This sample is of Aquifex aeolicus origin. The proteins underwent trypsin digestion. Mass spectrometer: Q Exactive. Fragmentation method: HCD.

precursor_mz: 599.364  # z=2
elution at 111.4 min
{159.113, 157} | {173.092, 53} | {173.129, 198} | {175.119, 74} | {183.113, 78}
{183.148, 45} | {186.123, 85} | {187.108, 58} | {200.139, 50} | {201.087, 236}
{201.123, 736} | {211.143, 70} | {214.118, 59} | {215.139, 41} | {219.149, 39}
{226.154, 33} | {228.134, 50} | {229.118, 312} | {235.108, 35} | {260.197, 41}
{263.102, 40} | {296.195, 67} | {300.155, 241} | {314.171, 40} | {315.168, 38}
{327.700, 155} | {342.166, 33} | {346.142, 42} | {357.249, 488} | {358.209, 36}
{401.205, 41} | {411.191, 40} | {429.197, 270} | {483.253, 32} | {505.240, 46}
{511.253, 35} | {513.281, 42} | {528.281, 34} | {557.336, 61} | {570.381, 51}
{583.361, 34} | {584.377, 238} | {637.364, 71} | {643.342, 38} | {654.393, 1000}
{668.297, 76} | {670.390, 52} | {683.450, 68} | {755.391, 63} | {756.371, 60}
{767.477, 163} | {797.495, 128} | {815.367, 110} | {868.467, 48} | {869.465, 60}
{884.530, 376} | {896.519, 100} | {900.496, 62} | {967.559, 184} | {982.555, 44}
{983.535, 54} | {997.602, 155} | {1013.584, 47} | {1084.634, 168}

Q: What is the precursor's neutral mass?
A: Using (m/z − 1.00728) × 2, the mass is 1196.713 Da.

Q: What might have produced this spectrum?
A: ISISNVGGIPLK - 0.99

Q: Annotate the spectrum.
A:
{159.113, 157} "?" | {173.092, 53} "?" | {173.129, 198} "a2" | {175.119, 74} "?" | {183.113, 78} "b2-H2O"
{183.148, 45} "?" | {186.123, 85} "?" | {187.108, 58} "?" | {200.139, 50} "?" | {201.087, 236} "?"
{201.123, 736} "b2" | {211.143, 70} "?" | {214.118, 59} "internal VGG" | {215.139, 41} "?" | {219.149, 39} "?"
{226.154, 33} "?" | {228.134, 50} "internal GGI" | {229.118, 312} "?" | {235.108, 35} "?" | {260.197, 41} "y2"
{263.102, 40} "?" | {296.195, 67} "b3-H2O" | {300.155, 241} "?" | {314.171, 40} "?" | {315.168, 38} "internal ISN"
{327.700, 155} "?" | {342.166, 33} "?" | {346.142, 42} "?" | {357.249, 488} "y3" | {358.209, 36} "?"
{401.205, 41} "?" | {411.191, 40} "?" | {429.197, 270} "?" | {483.253, 32} "?" | {505.240, 46} "?"
{511.253, 35} "?" | {513.281, 42} "?" | {528.281, 34} "?" | {557.336, 61} "?" | {570.381, 51} "?"
{583.361, 34} "?" | {584.377, 238} "y6" | {637.364, 71} "?" | {643.342, 38} "?" | {654.393, 1000} "?"
{668.297, 76} "?" | {670.390, 52} "?" | {683.450, 68} "y7" | {755.391, 63} "?" | {756.371, 60} "?"
{767.477, 163} "?" | {797.495, 128} "y8" | {815.367, 110} "?" | {868.467, 48} "?" | {869.465, 60} "?"
{884.530, 376} "?" | {896.519, 100} "?" | {900.496, 62} "?" | {967.559, 184} "?" | {982.555, 44} "?"
{983.535, 54} "?" | {997.602, 155} "y10" | {1013.584, 47} "?" | {1084.634, 168} "y11"

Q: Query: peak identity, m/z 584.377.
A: m/z 584.377 represents y6, namely the last 6 residues (GGIPLK), charge 1+.

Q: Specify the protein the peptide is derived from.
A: Malate dehydrogenase 1 (mdh1, O67655), residues 198 to 209.